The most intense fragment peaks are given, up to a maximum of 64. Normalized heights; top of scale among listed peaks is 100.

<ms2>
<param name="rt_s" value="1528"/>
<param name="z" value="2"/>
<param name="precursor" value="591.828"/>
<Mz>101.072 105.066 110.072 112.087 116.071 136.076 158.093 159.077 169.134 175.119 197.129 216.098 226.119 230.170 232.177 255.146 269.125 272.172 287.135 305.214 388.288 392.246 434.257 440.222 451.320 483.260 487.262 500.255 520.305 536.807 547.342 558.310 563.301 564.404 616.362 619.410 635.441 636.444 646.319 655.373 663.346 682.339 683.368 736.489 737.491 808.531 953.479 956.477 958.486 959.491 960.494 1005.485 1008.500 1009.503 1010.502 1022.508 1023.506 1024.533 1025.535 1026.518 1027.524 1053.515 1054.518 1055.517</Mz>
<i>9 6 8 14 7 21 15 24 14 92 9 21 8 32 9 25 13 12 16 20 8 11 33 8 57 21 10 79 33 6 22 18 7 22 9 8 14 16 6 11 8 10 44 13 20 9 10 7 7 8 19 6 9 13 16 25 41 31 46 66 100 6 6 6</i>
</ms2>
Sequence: [TMTpro]-SQYPVER
Confidence: 90%
Alternatives: none
Modifications: a TMTpro tag on the N-terminus
Elemental formula: C46[13C]7H84N12[15N]2O16
Calculated monoisotopic mass: 1181.6365 Da
Share of listed intensity explained: 25%
Bonds covered: 4 of 6
Stretches of unproven order: P4-E6
Assignments:
| m/z | ion |
|---|---|
| 175.119 | y1 |
| 683.368 | b3 |
| 520.305 | b2 |
| 483.260 | y4-NH3 |
| 136.076 | immonium Y |
| 305.214 | tag ion |
| 287.135 | y2-NH3 |
| 158.093 | y1-NH3 |
| 112.087 | immonium R-NH3 |
| 392.246 | b1 |
| 655.373 | a3 |
| 101.072 | immonium Q |
| 663.346 | y5 |
| 646.319 | y5-NH3 |

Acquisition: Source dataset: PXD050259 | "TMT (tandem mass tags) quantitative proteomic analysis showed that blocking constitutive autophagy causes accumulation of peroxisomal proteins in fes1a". The sample derives from Arabidopsis thaliana. Conditions of this sample: material: seedlings; medium: MS solid medium. Protease for the digest: trypsin. The spectra come from Q Exactive HF, and fragmentation was by HCD.